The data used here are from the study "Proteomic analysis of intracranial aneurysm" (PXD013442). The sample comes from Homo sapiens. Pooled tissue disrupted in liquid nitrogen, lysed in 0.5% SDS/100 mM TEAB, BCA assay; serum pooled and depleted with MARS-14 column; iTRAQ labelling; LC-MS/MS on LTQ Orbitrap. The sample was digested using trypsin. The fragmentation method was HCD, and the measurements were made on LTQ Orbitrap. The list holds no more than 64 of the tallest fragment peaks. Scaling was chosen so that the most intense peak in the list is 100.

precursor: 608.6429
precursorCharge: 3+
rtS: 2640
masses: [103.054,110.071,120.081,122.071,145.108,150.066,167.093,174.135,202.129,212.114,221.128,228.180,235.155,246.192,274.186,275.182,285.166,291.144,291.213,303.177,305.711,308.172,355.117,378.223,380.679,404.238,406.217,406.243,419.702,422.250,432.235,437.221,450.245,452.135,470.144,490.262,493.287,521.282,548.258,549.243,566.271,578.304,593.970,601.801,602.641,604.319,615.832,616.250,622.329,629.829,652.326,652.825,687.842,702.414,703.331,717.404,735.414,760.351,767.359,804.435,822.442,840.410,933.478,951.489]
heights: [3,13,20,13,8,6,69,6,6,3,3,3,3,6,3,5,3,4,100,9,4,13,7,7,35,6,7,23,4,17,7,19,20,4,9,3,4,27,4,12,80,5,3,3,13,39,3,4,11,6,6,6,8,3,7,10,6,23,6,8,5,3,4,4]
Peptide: [iTRAQ4plex]-GTFATLSELH[Carbamidomethyl]C[Carbamidomethyl]DK[iTRAQ4plex] (90%)
Mods: an iTRAQ 4-plex tag on the N-terminus, carbamidomethylation on H10, carbamidomethylation on C11 and an iTRAQ 4-plex tag on K13
Calculated monoisotopic mass: 1822.9127 Da
Precursor mass error: -3.2 ppm
Bonds covered: 12 of 12
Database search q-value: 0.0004
Protein match: Hemoglobin subunit beta (HBB, P68871)
Precursor neutral mass: 1822.907 Da
Residues the ladder does not order: none
Interpreted peaks: immonium H = 110.071; immonium F = 120.081; whole tag = 145.108; a1 = 174.135; b1 = 202.129; y1-NH3 = 274.186; a2 = 275.182; b2-H2O = 285.166; y1 = 291.213; b2 = 303.177; int(LH[Carbamidomethyl]) = 308.172; int(H[Carbamidomethyl]C[Carbamidomethyl]) = 355.117; y4++ = 380.679; y2 = 406.243; a3 = 422.250; b3-H2O = 432.235; y5++ = 437.221; b3 = 450.245; int(H[Carbamidomethyl]C[Carbamidomethyl]D) = 470.144; a4 = 493.287; b4 = 521.282; y3-H2O = 548.258; y3-NH3 = 549.243; y3 = 566.271; y8++ = 601.801; p-H2O+++ = 602.641; b5-H2O = 604.319; b5 = 622.329; b10++ = 629.829; y9++ = 652.326; y9++ 13C = 652.825; y10++ = 687.842; b6-H2O = 717.404; b6 = 735.414; y4 = 760.351; b12++ = 767.359; b7-H2O = 804.435; b7 = 822.442; b8-H2O = 933.478; b8 = 951.489